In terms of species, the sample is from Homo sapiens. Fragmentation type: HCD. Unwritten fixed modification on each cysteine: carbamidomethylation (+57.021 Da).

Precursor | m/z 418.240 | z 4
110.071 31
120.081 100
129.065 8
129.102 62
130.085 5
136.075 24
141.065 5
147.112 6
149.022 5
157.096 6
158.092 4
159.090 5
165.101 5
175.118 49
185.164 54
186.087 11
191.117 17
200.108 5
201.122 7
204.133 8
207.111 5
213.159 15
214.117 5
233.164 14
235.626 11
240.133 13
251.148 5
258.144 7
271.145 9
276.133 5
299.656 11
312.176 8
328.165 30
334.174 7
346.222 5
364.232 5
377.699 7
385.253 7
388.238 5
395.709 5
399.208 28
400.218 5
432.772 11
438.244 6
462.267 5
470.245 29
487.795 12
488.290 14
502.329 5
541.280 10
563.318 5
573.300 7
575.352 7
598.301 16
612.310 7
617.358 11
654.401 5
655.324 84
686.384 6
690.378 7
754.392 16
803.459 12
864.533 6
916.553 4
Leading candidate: LVEKYGLLVGGAASHR
Match confidence: confident, 99%
Molecular formula: C75H124N22O21
Theoretical neutral mass: 1668.9311 Da
Matched intensity: 64%
Cleavages seen: 11 of 15
Order taken from the database: L1-V2, E3-G6
Fragment assignments: 175.118 y_1 +R, 312.176 y_2 +H, 399.208 y_3 +S, 200.108 y_3 2+, 470.245 y_4 +A, 235.626 y_4 2+, 541.280 y_5 +A, 271.145 y_5 2+, 598.301 y_6 +G, 299.656 y_6 2+, 655.324 y_7 +G, 328.165 y_7 2+, 754.392 y_8 +V, 377.699 y_8 2+, 213.159 b_2 +LV, 690.378 b_6, 803.459 b_7 +L, 916.553 b_8 +L, 158.092 y_1-NH3, 185.164 a_2, 129.065 internal GA, 129.102 internal VG-CO, 157.096 internal VG, 186.087 internal GGA, 214.117 internal VGG, 240.133 internal EK-H2O, 258.144 internal EK, 334.174 internal YGL, 462.267 internal KYGL, 110.071 Imm-H, 136.075 Imm-Y